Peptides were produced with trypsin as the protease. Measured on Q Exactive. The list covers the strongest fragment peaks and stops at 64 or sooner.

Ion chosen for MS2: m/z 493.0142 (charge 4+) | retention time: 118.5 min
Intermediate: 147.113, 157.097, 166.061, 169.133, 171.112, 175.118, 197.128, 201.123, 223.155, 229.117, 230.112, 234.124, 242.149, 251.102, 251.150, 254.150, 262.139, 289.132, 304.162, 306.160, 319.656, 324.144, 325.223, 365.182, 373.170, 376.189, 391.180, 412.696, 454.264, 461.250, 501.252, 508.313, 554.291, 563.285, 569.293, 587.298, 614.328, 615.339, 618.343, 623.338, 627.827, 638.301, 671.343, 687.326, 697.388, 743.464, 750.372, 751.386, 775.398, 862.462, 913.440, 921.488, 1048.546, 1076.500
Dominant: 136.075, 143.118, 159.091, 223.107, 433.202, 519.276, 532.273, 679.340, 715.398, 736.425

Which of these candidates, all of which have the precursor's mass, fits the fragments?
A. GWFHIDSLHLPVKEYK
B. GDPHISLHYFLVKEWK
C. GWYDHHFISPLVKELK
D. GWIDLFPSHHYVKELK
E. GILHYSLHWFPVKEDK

Candidate E. The counts of b and y ions that match are 3 for A, 1 for B, 1 for C, 1 for D and 14 for E.

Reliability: near certain, 99%
Ions assigned: 143.118 a2+; 159.091 immonium W; 136.075 immonium Y; 715.398 y6+; 223.107 YS-CO internal; 519.276 y4+; 262.139 y2+; 251.150 LH internal; 373.170 y3-H2O+; 147.113 y1+; 171.112 b2+; 862.462 y7+; 391.180 y3+; 569.293 PVKED internal; 627.827 b10++; 921.488 b8+; 201.123 SL internal; 461.250 b8++; 554.291 b9++; 454.264 PVKE internal; 223.155 LH-CO internal; 324.144 HW internal; 325.223 PVK internal; 1048.546 y8+; 618.343 y5+; 169.133 PV-CO internal; 251.102 YS internal; 697.388 y6-H2O+; 671.343 b6+; 197.128 PV internal